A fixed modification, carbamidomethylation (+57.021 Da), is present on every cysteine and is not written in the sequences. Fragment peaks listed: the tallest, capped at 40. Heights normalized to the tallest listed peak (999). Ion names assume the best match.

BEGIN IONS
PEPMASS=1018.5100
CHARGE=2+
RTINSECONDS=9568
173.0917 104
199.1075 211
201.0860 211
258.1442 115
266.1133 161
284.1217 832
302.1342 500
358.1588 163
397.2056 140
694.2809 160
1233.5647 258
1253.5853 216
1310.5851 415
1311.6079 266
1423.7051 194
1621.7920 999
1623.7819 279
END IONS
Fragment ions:
1253.5853  y10
1423.7051  y12 +IG
1621.7920  y14 +PT
201.0860  b2 +EA
302.1342  b3 +T
258.1442  y2-H2O
284.1217  b3-H2O
397.2056  b4-H2O
173.0917  a2
199.1075  int. PT
Top hit: EATLPTIGDDYTLEQIEK - 90%
Mods: none
Formula: C89H142N20O34
Precursor mass error: +2.8 ppm
Explained intensity: 67%
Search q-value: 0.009

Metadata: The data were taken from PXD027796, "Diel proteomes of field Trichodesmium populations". Hand-picked colonies rinsed in filtered seawater, collected on 0.2 µm filters and flash frozen; SDS protein extraction, tube-gel trypsin digestion; 4 h C18 nanoLC gradient on a Q Exactive HF, MS1 m/z 380-1280, data-dependent acquisition. Sample details: organism: Trichodesmium; material: colonies of mixed morphology; setting: open ocean surface, subtropical Atlantic; extract: SDS protein extract, tryptic digest. Proteolysis: trypsin. Spectra were acquired on Q Exactive HF.